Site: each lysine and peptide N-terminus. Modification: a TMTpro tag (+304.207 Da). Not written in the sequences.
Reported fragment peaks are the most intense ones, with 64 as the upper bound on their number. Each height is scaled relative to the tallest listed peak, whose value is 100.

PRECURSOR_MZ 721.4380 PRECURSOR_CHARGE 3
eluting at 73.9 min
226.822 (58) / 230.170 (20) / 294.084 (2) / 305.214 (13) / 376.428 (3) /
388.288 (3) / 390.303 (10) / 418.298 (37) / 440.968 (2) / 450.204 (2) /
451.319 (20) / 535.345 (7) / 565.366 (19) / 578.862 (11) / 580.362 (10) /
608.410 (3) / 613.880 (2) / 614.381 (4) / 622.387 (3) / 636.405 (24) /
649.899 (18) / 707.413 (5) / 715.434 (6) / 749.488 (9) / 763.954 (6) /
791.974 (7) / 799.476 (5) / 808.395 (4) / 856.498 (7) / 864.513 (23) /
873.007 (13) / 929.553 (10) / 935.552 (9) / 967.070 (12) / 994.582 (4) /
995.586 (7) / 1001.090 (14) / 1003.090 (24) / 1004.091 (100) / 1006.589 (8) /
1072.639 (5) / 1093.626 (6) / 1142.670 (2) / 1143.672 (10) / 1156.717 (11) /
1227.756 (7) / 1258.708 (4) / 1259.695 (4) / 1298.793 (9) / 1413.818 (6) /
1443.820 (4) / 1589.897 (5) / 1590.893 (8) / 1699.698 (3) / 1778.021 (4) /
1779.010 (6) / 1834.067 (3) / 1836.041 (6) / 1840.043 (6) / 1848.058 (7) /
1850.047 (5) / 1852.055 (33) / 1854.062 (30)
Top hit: LFALDAASGKEK
Confidence in the match: 0.99
Competing matches: none
Mods: only the fixed ones | Theoretical neutral mass: 2161.2928 Da | Mass error: -0.3 ppm | Intensity explained: 43% | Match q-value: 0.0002 | Observed mass: 2161.292 Da | Order not fixed by the main ion series: G9-K10
Fragment matches:
226.822 (58) [?] / 230.170 (20) [?] / 294.084 (2) [?] / 305.214 (13) [intact tag] / 376.428 (3) [?] /
388.288 (3) [?] / 390.303 (10) [a1] / 418.298 (37) [b1] / 440.968 (2) [?] / 450.204 (2) [?] /
451.319 (20) [y1] / 535.345 (7) [y4++] / 565.366 (19) [b2] / 578.862 (11) [y5++] / 580.362 (10) [y2] /
608.410 (3) [a3] / 613.880 (2) [?] / 614.381 (4) [y6++] / 622.387 (3) [?] / 636.405 (24) [b3] /
649.899 (18) [y7++] / 707.413 (5) [y8++] / 715.434 (6) [precursor-H2O+++] / 749.488 (9) [b4] / 763.954 (6) [y9++] /
791.974 (7) [b10++] / 799.476 (5) [y10++] / 808.395 (4) [?] / 856.498 (7) [b11++] / 864.513 (23) [b5] /
873.007 (13) [y11++] / 929.553 (10) [?] / 935.552 (9) [b6] / 967.070 (12) [?] / 994.582 (4) [?] /
995.586 (7) [?] / 1001.090 (14) [?] / 1003.090 (24) [?] / 1004.091 (100) [?] / 1006.589 (8) [b7] /
1072.639 (5) [?] / 1093.626 (6) [b8] / 1142.670 (2) [?] / 1143.672 (10) [?] / 1156.717 (11) [y5] /
1227.756 (7) [y6] / 1258.708 (4) [?] / 1259.695 (4) [?] / 1298.793 (9) [y7] / 1413.818 (6) [y8] /
1443.820 (4) [?] / 1589.897 (5) [?] / 1590.893 (8) [?] / 1699.698 (3) [?] / 1778.021 (4) [?] /
1779.010 (6) [?] / 1834.067 (3) [?] / 1836.041 (6) [?] / 1840.043 (6) [?] / 1848.058 (7) [?] /
1850.047 (5) [?] / 1852.055 (33) [?] / 1854.062 (30) [?]

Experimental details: The digestion used trypsin. Spectra were acquired on Orbitrap Fusion Lumos.